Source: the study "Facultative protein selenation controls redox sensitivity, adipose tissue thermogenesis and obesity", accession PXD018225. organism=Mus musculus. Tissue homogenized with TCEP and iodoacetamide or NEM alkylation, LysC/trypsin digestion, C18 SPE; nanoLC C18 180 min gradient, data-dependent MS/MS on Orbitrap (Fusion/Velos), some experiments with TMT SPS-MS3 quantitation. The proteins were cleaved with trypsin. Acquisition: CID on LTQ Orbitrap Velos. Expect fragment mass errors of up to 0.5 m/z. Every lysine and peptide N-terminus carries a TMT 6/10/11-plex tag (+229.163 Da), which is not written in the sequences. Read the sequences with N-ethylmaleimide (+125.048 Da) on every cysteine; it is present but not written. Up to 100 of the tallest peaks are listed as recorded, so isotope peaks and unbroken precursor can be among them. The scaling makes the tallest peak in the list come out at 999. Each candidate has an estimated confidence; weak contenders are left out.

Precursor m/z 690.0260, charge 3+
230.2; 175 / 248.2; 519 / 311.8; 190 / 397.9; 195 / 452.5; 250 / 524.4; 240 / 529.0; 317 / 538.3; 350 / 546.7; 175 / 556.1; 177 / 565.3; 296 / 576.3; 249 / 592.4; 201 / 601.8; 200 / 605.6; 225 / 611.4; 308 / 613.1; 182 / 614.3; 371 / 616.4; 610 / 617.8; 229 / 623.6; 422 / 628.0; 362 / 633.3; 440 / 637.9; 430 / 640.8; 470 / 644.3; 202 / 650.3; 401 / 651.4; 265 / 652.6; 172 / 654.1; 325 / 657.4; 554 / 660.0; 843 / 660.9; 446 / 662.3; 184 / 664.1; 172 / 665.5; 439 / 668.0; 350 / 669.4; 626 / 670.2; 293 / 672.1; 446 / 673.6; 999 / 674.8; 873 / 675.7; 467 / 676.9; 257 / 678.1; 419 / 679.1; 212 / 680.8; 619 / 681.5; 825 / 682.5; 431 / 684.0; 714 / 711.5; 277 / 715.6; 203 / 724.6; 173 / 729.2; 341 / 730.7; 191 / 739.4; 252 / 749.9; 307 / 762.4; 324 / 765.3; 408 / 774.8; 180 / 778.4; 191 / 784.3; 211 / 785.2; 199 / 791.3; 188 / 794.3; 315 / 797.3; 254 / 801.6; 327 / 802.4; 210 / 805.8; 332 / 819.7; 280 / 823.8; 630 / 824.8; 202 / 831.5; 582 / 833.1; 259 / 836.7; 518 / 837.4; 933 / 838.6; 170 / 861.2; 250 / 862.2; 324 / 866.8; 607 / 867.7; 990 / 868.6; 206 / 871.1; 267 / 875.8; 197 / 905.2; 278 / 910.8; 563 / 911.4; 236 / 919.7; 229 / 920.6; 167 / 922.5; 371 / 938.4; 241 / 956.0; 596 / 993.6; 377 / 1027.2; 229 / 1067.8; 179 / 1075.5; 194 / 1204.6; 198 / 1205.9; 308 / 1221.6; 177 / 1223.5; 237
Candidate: WYEETHAQHQALGIR
Certainty: very high, 99%
Modifications: only the fixed ones | Chemical formula: C90[13C]4H139N26[15N]O26 | Calculated monoisotopic mass: 2067.0489 Da | Error: +3.5 ppm | Explained intensity: 18% | Backbone bonds with an ion: 8 of 14 | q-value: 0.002 | Protein: Microtubule-associated protein 1S (Map1s, Q8C052) | Location: 937-951 | Taxon: Mus musculus | Precursor neutral mass: 2067.056 Da | Stretches of unproven order: W1-E3, Q10-A11, L12-R15
Marked peaks:
y6	657.4
y7	794.3
y7++	397.9
y8	922.5
y9	993.6
y11++	616.4
y12++	680.8
b4	837.4
b5	938.4
b6	1075.5
b6++	538.3
b8++	637.9
b11++	805.8
precursor-H2O+++	684.0
b4 iso1	838.6